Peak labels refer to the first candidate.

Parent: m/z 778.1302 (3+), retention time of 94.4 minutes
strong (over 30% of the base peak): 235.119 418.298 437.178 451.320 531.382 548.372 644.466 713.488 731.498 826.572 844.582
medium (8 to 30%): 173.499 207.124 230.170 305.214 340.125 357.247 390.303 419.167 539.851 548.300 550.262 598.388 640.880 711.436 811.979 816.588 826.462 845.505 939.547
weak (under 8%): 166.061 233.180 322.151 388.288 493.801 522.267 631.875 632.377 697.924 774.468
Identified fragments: y1+ = 451.320, y2+ = 548.372, y3+ = 711.436, y4+ = 826.462, y5+ = 939.547, b1+ = 418.298, b2+ = 531.382, b3+ = 644.466, b4+ = 731.498, b5+ = 844.582, b7++ = 539.851, b9++ = 640.880, b4-H2O+ = 713.488, b5-H2O+ = 826.572, b9-H2O++ = 631.875, a1+ = 390.303, a5+ = 816.588, int(PH-CO) = 207.124, int(PH) = 235.119, int(PHS) = 322.151, int(HSD) = 340.125, int(PHSD) = 437.178, int(PHSDL) = 550.262, tag ion = 305.214, b9-H2O++ M+1 = 632.377
Rank 1: (+304.21)-LLLSIPHSDLLDYPK(+304.21)
Assignment confidence: firm
Mods: a TMTpro tag on the N-terminus and a TMTpro tag on K15
Precursor error: -0.5 ppm
Explained intensity: 83%
Precursor neutral mass: 2331.369 Da
Residues whose order the peaks leave open: P6-H7, S8-D9

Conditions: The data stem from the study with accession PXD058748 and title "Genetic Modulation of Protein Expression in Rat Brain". The sample analysed here came from Rattus norvegicus. Recorded for this sample: material: whole brain. The enzyme used for digestion was trypsin. Fragmentation: HCD; instrument: Orbitrap Fusion.